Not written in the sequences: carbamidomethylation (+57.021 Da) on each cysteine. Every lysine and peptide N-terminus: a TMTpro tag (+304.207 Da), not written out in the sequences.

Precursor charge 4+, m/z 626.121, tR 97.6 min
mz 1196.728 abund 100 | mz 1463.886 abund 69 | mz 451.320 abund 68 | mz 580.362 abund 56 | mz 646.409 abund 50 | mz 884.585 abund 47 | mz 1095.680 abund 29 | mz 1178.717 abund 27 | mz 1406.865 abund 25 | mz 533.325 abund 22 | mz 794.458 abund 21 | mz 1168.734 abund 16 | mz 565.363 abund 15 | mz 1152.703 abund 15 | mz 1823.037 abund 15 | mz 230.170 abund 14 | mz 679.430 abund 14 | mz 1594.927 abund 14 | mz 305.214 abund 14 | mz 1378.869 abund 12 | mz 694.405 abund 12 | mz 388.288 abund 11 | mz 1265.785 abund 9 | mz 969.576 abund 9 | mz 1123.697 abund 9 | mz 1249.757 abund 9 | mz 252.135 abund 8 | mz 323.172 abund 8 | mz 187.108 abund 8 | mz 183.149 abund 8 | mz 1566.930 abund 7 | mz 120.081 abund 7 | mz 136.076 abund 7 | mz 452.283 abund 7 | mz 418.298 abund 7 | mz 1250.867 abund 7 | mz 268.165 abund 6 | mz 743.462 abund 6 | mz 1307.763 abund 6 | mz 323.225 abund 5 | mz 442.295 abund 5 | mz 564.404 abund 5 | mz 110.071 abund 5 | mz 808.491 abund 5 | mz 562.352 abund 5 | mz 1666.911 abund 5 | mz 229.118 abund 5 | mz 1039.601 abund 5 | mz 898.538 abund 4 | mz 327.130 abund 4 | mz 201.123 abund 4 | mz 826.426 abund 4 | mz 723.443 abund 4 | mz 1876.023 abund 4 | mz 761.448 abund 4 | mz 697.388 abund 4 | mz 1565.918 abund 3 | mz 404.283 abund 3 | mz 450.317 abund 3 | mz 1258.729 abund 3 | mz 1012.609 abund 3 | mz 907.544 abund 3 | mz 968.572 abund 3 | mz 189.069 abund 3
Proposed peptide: FKPNTPIGMLDVEK, high, 99%
PTMs: only the fixed ones | Formula: C96[13C]21H192N20[15N]6O30S | Matched intensity: 65% | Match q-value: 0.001 | Protein match: Cordon-bleu protein-like 1 (Cobll1, Q3UMF0) | Position in protein: 156-169 | Organism: Mus musculus | Observed mass: 2500.455 Da
Annotation:
mz 1196.728 abund 100 b5 | mz 1463.886 abund 69 b8 | mz 451.320 abund 68 y1 | mz 580.362 abund 56 y2 | mz 646.409 abund 50 unknown | mz 884.585 abund 47 b2 | mz 1095.680 abund 29 b4 | mz 1178.717 abund 27 b5-H2O | mz 1406.865 abund 25 b7 | mz 533.325 abund 22 unknown | mz 794.458 abund 21 y4 | mz 1168.734 abund 16 a5 | mz 565.363 abund 15 unknown | mz 1152.703 abund 15 unknown | mz 1823.037 abund 15 b11 | mz 230.170 abund 14 unknown | mz 679.430 abund 14 y3 | mz 1594.927 abund 14 b9 | mz 305.214 abund 14 whole tag | mz 1378.869 abund 12 a7 | mz 694.405 abund 12 unknown | mz 388.288 abund 11 unknown | mz 1265.785 abund 9 unknown | mz 969.576 abund 9 unknown | mz 1123.697 abund 9 unknown | mz 1249.757 abund 9 unknown | mz 252.135 abund 8 unknown | mz 323.172 abund 8 unknown | mz 187.108 abund 8 unknown | mz 183.149 abund 8 unknown | mz 1566.930 abund 7 a9 | mz 120.081 abund 7 imm. F | mz 136.076 abund 7 unknown | mz 452.283 abund 7 b1 | mz 418.298 abund 7 unknown | mz 1250.867 abund 7 unknown | mz 268.165 abund 6 internal-PIG | mz 743.462 abund 6 unknown | mz 1307.763 abund 6 unknown | mz 323.225 abund 5 unknown | mz 442.295 abund 5 unknown | mz 564.404 abund 5 unknown | mz 110.071 abund 5 unknown | mz 808.491 abund 5 unknown | mz 562.352 abund 5 y2-H2O | mz 1666.911 abund 5 unknown | mz 229.118 abund 5 internal-LD | mz 1039.601 abund 5 unknown | mz 898.538 abund 4 unknown | mz 327.130 abund 4 unknown | mz 201.123 abund 4 internal-LD-CO | mz 826.426 abund 4 unknown | mz 723.443 abund 4 b8-H2O²⁺ | mz 1876.023 abund 4 unknown | mz 761.448 abund 4 unknown | mz 697.388 abund 4 unknown | mz 1565.918 abund 3 unknown | mz 404.283 abund 3 unknown | mz 450.317 abund 3 unknown | mz 1258.729 abund 3 unknown | mz 1012.609 abund 3 unknown | mz 907.544 abund 3 y5 | mz 968.572 abund 3 unknown | mz 189.069 abund 3 internal-GM
Another precursor seems to contribute: IDIPPGAVLENK [z=3] - b2 533.325, y2 565.363, b3 646.409, y3 694.405, b4 743.462, b7 968.572

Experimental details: The biological source of the sample is Mus musculus. Sample conditions: material: chondrocytes; extract: total protein (unenriched); fraction: 07. Digestion: trypsin. Mass spectrometer: Orbitrap Fusion Lumos.